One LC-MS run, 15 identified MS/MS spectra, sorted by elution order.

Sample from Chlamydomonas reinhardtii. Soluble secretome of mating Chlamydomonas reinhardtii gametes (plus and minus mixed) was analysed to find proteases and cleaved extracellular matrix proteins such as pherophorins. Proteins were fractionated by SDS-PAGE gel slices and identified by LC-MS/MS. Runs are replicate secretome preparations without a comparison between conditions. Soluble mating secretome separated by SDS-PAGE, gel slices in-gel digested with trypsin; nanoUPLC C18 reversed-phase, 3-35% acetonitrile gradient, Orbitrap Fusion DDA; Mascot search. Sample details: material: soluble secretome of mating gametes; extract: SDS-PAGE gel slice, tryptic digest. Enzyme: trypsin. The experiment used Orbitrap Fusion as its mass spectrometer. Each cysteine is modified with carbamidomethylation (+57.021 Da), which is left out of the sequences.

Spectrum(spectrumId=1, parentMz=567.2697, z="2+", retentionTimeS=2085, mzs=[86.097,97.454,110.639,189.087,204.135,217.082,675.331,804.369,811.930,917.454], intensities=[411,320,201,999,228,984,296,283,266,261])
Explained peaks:
Imm-L/I: 86.097
a2: 189.087
y2: 204.135
b2: 217.082
y6: 675.331
y7: 804.369
y8: 917.454
Candidates, best first:
1) SELENEEVGK (90%)
Matched intensity: 81%; Protein: Uncharacterized protein (CHLRE_13g573250v5, A8HSU1); Taxon: Chlamydomonas reinhardtii; Order not shown by the fragments: S1-E2, N5-V8, G9-K10

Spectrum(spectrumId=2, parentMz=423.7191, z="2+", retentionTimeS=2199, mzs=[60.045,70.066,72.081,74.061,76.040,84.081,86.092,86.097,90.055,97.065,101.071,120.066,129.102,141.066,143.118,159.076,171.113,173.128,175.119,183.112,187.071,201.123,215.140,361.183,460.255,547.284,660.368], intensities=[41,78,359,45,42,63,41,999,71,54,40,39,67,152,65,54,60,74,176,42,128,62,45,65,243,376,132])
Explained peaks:
Imm-S: 60.045
Imm-V: 72.081
Imm-L/I: 86.097
int(VA-CO): 143.118
a2: 159.076
int(VA): 171.113
int(LS-CO): 173.128
y1: 175.119
int(LS-H2O): 183.112
b2: 187.071
int(LS): 201.123
y3: 361.183
y4: 460.255
y5: 547.284
y6: 660.368
Candidates, best first:
1) ADLSVADR (99%)
Matched intensity: 80%; Protein: C3H1-type domain-containing protein (CHLRE_11g476200v5, A0A2K3D8C6); Taxon: Chlamydomonas reinhardtii; Order not shown by the fragments: A1-D2, A6-D7

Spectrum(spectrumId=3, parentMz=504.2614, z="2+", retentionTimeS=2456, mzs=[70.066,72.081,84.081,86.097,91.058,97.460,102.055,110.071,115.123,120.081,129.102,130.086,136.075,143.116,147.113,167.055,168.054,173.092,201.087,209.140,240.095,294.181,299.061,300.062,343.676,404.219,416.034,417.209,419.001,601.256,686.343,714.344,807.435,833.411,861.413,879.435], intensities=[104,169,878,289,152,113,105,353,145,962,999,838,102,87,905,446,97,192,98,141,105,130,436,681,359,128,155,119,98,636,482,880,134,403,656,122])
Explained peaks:
Imm-K-NH3: 84.081
Imm-L/I: 86.097
Imm-E: 102.055
Imm-F: 120.081
y1-H2O: 129.102
y1-NH3: 130.086
y1: 147.113
a2: 173.092
b2: 201.087
y2: 294.181
y6^2+: 404.219
b5: 601.256
a6: 686.343
b6: 714.344
y6: 807.435
a7: 833.411
b7: 861.413
Candidates, best first:
1) AEDRELFK (95%)
Matched intensity: 69%; Protein: Carbamoyl phosphate synthase arginine-specific large chain, chloroplastic (CHLRE_08g358580v5, A0A2K3DGA4); Taxon: Chlamydomonas reinhardtii; Order not shown by the fragments: A1-E2, D3-E5

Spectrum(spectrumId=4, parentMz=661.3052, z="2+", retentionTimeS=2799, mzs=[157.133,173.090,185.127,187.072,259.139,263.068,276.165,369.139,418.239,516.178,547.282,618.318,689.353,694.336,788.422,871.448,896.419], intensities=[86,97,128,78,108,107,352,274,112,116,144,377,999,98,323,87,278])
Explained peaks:
a2: 173.090
int(AD): 187.072
y2-NH3: 259.139
int(DM[+15.9949]): 263.068
y2: 276.165
b4-H2O: 369.139
y4: 418.239
b5-H2O: 516.178
y5: 547.282
y6: 618.318
y7: 689.353
y8: 788.422
Candidates, best first:
1) EAADM[+15.9949]VAAEAATR (99%)
Matched intensity: 82%; Protein: Methionine synthase reductase (CHLRE_16g683550v5, A0A2K3CUX5); Taxon: Chlamydomonas reinhardtii; Order not shown by the fragments: E1-M5, T12-R13

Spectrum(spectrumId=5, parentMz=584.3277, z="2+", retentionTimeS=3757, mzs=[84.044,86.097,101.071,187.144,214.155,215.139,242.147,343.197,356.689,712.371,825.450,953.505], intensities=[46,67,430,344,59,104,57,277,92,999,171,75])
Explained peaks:
Imm-Q-NH3: 84.044
Imm-L/I: 86.097
Imm-Q: 101.071
a2: 187.144
int(LQ-CO): 214.155
b2: 215.139
int(LQ): 242.147
b3: 343.197
y7^2+: 356.689
y7: 712.371
y8: 825.450
y9: 953.505
Candidates, best first:
1) TLQLPQTGPGR (90%)
Matched intensity: 100%; Protein: Uncharacterized protein (CHLRE_01g031450v5, A0A2K3E6S0); Taxon: Chlamydomonas reinhardtii; Order not shown by the fragments: T1-L2, P5-R11

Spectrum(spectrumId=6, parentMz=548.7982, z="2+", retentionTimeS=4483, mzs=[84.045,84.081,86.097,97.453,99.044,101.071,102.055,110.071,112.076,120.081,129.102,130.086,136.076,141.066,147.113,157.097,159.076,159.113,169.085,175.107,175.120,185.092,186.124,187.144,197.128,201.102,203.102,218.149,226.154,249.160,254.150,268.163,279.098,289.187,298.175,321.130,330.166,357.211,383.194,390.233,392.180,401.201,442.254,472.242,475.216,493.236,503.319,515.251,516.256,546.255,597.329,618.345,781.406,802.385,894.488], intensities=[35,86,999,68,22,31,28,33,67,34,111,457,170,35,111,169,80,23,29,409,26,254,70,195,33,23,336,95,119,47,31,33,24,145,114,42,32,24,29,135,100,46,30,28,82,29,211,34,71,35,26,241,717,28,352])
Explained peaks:
Imm-K-NH3: 84.081
Imm-L/I: 86.097
y1-H2O: 129.102
y1-NH3: 130.086
Imm-Y: 136.076
y1: 147.113
a2: 175.107
b2-H2O: 185.092
b2: 203.102
y2: 218.149
int(YD): 279.098
y3: 289.187
b3-H2O: 298.175
int(DLT): 330.166
int(LTAA): 357.211
y4: 390.233
int(IYD): 392.180
int(DLTA): 401.201
y5: 503.319
y6: 618.345
y7: 781.406
y8: 894.488
Candidates, best first:
1) TTIYDLTAAK (99%)
Matched intensity: 76%; Protein: Peptidase C1A papain C-terminal domain-containing protein (CHLRE_02g095087v5, A0A2K3E1P5); Taxon: Chlamydomonas reinhardtii; Order not shown by the fragments: none

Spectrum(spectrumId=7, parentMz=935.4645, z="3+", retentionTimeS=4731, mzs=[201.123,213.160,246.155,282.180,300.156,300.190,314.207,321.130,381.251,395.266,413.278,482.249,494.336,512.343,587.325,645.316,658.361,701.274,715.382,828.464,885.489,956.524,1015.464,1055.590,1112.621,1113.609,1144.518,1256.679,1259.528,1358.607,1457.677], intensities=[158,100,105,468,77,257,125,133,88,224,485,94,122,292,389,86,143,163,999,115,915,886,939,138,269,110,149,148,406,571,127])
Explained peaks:
y2: 246.155
int(LDA): 300.156
a3: 314.207
y7: 587.325
y8: 658.361
y9: 715.382
y10: 828.464
y11: 885.489
y12: 956.524
y13: 1055.590
y14: 1112.621
Candidates, best first:
1) LLDAASASSSSGSSAGAGAGSGVAGLGAGGGAVAR (90%)
Matched intensity: 45%; Protein: NADH:ubiquinone oxidoreductase intermediate-associated protein 30 domain-containing protein (CHLRE_05g244800v5, A0A2K3DSB1); Taxon: Chlamydomonas reinhardtii; Order not shown by the fragments: L1-S21, G29-V33, A34-R35
Apparently also in the isolation window: VTVLVVDEPGTDNTDPAK/2 at m/z 935.47, with b2 201.123, b3 300.190, b5 512.343, y6 645.316, y10 1015.464, y12 1259.528, y13 1358.607, y14 1457.677

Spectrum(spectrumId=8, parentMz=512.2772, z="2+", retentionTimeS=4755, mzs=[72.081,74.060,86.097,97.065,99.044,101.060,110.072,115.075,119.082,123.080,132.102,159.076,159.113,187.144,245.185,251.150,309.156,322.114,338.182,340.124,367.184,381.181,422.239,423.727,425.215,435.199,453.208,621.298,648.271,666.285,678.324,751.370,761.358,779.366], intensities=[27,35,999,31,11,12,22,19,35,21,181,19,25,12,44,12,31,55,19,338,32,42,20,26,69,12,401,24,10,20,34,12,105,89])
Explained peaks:
Imm-T: 74.060
Imm-L/I: 86.097
Imm-H: 110.072
y1: 132.102
int(GT): 159.076
y2: 245.185
int(HI): 251.150
b3-H2O: 322.114
int(SHI): 338.182
b3: 340.124
b8-H2O^2+: 381.181
a4: 425.215
b4-H2O: 435.199
b4: 453.208
b6: 621.298
b7: 678.324
a8: 751.370
b8-H2O: 761.358
b8: 779.366
Candidates, best first:
1) DSHIPAGTII (99%)
Matched intensity: 88%; Protein: Glucose-1-phosphate adenylyltransferase (STA6, Q9LLL6); Taxon: Chlamydomonas reinhardtii; Order not shown by the fragments: D1-H3, P5-A6

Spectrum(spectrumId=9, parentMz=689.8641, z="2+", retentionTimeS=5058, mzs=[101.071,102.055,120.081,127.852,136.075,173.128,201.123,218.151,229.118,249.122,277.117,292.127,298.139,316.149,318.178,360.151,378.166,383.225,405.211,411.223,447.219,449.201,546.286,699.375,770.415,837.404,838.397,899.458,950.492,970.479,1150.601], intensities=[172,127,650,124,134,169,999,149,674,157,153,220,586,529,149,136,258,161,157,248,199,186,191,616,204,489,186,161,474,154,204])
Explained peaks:
Imm-Q: 101.071
Imm-E: 102.055
Imm-Y: 136.075
a2: 201.123
b2: 229.118
int(YQ): 292.127
b3-H2O: 298.139
b3: 316.149
y3: 318.178
int(IYQ): 405.211
b4-H2O: 411.223
y4: 447.219
y5: 546.286
y7: 837.404
y8: 950.492
y10: 1150.601
Candidates, best first:
1) VESIIYQVENGK (99%)
Matched intensity: 62%; Protein: Cytochrome c6, chloroplastic (petJ, P08197); Taxon: Chlamydomonas reinhardtii; Order not shown by the fragments: V1-E2, Y6-Q7, N10-K12

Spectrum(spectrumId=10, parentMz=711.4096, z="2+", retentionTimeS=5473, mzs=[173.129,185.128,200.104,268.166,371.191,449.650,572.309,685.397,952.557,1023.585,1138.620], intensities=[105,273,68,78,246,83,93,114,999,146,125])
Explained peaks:
b2: 185.128
int(AQ): 200.104
int(PGI): 268.166
y5: 572.309
y6: 685.397
y9: 952.557
y10: 1023.585
y11: 1138.620
Candidates, best first:
1) LAVDAPGILTAQPR (90%)
Matched intensity: 81%; Protein: Uncharacterized protein (CHLRE_16g677900v5, A0A2K3CVA7); Taxon: Chlamydomonas reinhardtii; Order not shown by the fragments: L1-A2, P6-I8, T10-R14

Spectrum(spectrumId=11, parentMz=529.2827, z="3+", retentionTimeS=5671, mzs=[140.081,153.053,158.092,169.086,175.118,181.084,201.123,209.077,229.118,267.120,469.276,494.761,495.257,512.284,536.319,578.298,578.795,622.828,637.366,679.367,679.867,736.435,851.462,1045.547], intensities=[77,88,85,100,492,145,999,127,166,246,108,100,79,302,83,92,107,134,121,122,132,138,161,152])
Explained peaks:
y1-NH3: 158.092
y1: 175.118
a2: 201.123
b2: 229.118
y8^2+: 494.761
y4: 536.319
y10-H2O^2+: 578.298
y10-NH3^2+: 578.795
y11^2+: 622.828
y5: 637.366
y12^2+: 679.367
y12^2+ iso1: 679.867
y6: 736.435
y7: 851.462
y9: 1045.547
Candidates, best first:
1) DLIAQGHDVTLFTR (99%)
Matched intensity: 71%; Protein: 38 kDa ribosome-associated protein (Rap38, Q6Y682); Taxon: Chlamydomonas reinhardtii; Order not shown by the fragments: D1-L2, A4-Q5, L11-T13

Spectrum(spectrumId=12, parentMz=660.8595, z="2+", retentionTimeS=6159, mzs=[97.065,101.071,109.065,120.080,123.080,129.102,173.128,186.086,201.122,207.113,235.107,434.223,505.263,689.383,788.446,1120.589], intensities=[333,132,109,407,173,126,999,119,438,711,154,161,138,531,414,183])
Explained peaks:
Imm-F: 120.080
y1-H2O: 129.102
a2: 173.128
int(AN): 186.086
b2: 201.122
y4: 434.223
y5: 505.263
y7: 689.383
y8: 788.446
y11: 1120.589
Candidates, best first:
1) TVANFVALATGEK (90%)
Matched intensity: 69%; Order not shown by the fragments: T1-V2, A3-F5, A7-L8, T10-K13

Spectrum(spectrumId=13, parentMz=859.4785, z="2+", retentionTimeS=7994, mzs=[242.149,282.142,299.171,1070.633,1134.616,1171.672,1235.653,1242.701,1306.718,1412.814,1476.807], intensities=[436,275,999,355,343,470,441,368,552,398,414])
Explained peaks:
b2: 242.149
b3-NH3: 282.142
b3: 299.171
y10: 1134.616
y11-CH4SO: 1171.672
y11: 1235.653
y12-CH4SO: 1242.701
y14-CH4SO: 1412.814
y14: 1476.807
Candidates, best first:
1) LQGLATSVM[+15.9949]VLVDTVR (90%)
Matched intensity: 82%; Protein: Uncharacterized protein (CHLRE_08g372000v5, A0A2K3DH99); Taxon: Chlamydomonas reinhardtii; Order not shown by the fragments: L1-Q2, L4-A5, S7-R16

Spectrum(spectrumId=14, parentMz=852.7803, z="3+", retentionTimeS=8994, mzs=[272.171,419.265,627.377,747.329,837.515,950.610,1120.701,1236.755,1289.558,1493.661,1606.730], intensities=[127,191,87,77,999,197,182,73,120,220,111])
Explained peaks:
y2: 272.171
y7^2+: 419.265
y5: 627.377
b14^2+: 747.329
y7: 837.515
y8: 950.610
y10: 1120.701
b12: 1289.558
b14: 1493.661
b15: 1606.730
Candidates, best first:
1) HVVYDISGSESDFGLLPLILEPR (90%)
Matched intensity: 97%; Protein: Uncharacterized protein (CHLRE_12g545550v5, A0A2K3D6J3); Taxon: Chlamydomonas reinhardtii; Order not shown by the fragments: H1-D12, P17-L18, I19-E21, P22-R23

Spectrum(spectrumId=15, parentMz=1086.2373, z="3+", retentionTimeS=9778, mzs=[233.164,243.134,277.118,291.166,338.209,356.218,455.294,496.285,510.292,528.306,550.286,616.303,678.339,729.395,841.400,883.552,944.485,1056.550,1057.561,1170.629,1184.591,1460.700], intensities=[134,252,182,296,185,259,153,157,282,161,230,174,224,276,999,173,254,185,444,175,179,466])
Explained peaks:
b2: 243.134
int(FE): 277.118
y3: 291.166
b3-H2O: 338.209
b3: 356.218
b4: 455.294
y6: 550.286
y7: 678.339
y8: 841.400
y11: 1184.591
y13: 1460.700
Candidates, best first:
1) ELLVTAPGLGQYISGAILFEETLYQSTASGK (90%)
Matched intensity: 59%; Protein: Fructose-bisphosphate aldolase 1, chloroplastic (ALDCHL, Q42690); Taxon: Chlamydomonas reinhardtii; Order not shown by the fragments: E1-L2, T5-L18, F19-E20, E21-L23, S26-A28, S29-K31